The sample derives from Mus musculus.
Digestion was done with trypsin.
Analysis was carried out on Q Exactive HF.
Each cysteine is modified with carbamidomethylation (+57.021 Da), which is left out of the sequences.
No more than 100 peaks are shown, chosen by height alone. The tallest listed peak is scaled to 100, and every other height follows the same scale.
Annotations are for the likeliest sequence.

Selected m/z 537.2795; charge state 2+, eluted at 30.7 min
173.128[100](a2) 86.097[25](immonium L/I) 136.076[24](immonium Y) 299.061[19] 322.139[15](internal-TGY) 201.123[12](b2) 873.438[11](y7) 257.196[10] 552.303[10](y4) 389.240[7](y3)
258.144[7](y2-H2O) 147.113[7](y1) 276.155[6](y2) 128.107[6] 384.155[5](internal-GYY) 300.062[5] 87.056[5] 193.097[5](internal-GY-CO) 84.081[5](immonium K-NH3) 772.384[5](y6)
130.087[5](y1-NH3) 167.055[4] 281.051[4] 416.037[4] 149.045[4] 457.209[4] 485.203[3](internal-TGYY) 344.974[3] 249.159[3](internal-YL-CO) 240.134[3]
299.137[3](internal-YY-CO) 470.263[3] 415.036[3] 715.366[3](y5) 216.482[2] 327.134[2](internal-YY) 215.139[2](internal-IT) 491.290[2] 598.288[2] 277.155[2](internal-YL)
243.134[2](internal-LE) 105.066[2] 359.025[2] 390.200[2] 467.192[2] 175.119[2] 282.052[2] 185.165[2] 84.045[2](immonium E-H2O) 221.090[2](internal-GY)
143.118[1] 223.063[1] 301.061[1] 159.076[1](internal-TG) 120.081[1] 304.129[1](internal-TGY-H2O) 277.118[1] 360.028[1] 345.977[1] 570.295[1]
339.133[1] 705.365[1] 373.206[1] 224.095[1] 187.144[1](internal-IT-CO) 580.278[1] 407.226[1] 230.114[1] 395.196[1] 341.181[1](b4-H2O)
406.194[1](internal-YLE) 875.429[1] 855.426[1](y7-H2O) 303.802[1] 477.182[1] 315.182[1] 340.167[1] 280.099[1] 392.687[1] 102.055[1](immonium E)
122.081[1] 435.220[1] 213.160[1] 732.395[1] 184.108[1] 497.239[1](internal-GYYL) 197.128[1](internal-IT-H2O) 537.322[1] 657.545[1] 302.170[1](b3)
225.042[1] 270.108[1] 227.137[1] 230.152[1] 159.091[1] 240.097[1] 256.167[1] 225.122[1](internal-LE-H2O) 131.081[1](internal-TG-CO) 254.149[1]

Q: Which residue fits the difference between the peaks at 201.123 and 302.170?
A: The gap equals 101.047 and corresponds to threonine (T), which has a residue mass of 101.048.

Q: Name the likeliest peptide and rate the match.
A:
  SITGYYLEK	firm

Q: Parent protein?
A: Titin (Ttn, A2ASS6), residues 20215 to 20223.

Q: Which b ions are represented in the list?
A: b2 and b3.

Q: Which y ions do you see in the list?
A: y1, y2, y3, y4, y5, y6 and y7.

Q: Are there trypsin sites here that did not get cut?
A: The peptide contains none.